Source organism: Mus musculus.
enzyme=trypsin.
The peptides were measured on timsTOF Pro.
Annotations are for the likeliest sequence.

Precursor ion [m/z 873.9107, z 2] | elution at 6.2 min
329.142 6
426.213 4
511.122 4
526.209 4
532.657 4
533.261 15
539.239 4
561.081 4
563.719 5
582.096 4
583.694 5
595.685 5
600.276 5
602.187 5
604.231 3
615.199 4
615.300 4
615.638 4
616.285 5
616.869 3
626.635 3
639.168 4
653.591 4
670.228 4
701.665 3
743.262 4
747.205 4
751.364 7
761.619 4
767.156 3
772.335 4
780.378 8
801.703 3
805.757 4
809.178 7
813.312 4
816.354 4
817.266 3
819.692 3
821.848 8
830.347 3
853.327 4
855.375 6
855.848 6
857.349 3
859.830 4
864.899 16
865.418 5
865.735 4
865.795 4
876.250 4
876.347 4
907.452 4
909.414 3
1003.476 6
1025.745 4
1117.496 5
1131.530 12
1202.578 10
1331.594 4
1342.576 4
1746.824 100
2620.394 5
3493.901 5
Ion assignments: 533.261 [y_5], 1003.476 [y_9], 1131.530 [y_10 +Q], 1202.578 [y_11 +A], 1331.594 [y_12 +E], 616.285 [b_6], 615.300 [y_6-NH3], 855.375 [b_8-H2O], 864.899 [precursor-H2O++], 865.418 [precursor-NH3++], 329.142 [int(EAQ)]
Proposed peptides:
  TSNLEAQENQVSEAAR: 90%
Modified residues: none
Formula: C69H115N23O30
Precursor error: -6.4 ppm
Backbone bonds with an ion: 5 of 15
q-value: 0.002
Neutral mass: 1745.807 Da
Order taken from the database: T1-L4, E8-V11, S12-R16